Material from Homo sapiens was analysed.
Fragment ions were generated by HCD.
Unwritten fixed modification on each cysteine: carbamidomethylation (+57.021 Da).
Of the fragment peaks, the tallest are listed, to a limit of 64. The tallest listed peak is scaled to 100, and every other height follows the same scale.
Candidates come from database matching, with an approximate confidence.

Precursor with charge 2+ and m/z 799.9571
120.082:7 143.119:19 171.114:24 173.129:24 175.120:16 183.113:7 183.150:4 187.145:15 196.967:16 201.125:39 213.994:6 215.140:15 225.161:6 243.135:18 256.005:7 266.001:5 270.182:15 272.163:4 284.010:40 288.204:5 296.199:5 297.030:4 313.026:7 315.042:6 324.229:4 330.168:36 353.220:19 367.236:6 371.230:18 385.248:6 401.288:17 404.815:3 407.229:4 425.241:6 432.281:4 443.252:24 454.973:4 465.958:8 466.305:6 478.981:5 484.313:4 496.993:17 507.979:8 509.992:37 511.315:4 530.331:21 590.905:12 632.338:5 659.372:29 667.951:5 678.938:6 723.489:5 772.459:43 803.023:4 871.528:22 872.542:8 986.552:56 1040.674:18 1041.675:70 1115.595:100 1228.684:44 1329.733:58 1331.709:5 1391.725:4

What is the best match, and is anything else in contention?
{"GLVTLEDVIEEIIR": 0.99}

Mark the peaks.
{"y1": 175.12, "y2": 288.20, "y3": 401.29, "y4": 530.33, "y5": 659.37, "y6": 772.46, "y7": 871.53, "y8": 986.55, "y9": 1115.60, "y10": 1228.68, "y11": 1329.73, "b2": 171.11, "b3": 270.18, "b4": 371.23, "b5": 484.31, "b4-H2O": 353.22, "b5-H2O": 466.31, "a2": 143.12, "TL-CO internal": 187.15, "TL internal": 215.14, "LE internal": 243.14}
Apparently also in the isolation window: SLELLPIILTALATK, 2+, precursor 798.51. Ions: b2 201.13, b3 330.17, y4 432.28, b4 443.25, y10 1040.67